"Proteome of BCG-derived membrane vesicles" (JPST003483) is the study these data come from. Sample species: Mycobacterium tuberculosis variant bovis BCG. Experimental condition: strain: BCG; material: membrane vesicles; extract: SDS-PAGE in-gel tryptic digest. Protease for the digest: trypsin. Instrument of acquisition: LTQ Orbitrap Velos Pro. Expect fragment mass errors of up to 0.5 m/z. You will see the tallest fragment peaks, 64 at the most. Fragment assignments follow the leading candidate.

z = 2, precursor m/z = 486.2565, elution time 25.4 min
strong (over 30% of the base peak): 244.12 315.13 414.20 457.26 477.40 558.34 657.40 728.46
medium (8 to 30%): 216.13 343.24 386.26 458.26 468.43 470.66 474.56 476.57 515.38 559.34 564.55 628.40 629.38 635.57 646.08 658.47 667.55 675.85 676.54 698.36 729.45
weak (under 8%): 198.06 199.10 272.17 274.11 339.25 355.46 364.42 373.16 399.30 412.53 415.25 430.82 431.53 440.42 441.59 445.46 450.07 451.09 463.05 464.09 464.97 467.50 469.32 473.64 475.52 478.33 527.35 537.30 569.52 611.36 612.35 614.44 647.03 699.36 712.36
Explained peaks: y3 = 343.24 | y4 = 457.26 | y5 = 558.34 | y6 = 657.40 | y7 = 728.46 | b2 = 244.12 | b3 = 315.13 | b4 = 414.20 | b5 = 515.38 | b6 = 629.38 | b6-H2O = 611.36 | b6-NH3 = 612.35 | a2 = 216.13 | a4 = 386.26 | a7 = 698.36 | prec-H2O²⁺ = 477.40 | b4 isotope = 415.25 | y5 isotope = 559.34 | y6 isotope = 658.47 | y7 isotope = 729.45
First choice: GWAVTNPAR (very strong)
Modified residues: none | Elemental formula: C43H66N14O12 | Intensity explained: 64% | Bond coverage: 5 of 8 | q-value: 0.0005 | Protein: HTH-type transcriptional regulator Rv1816 (Rv1816, P9WMC9) | Location: 104-112 | Species: Mycobacterium tuberculosis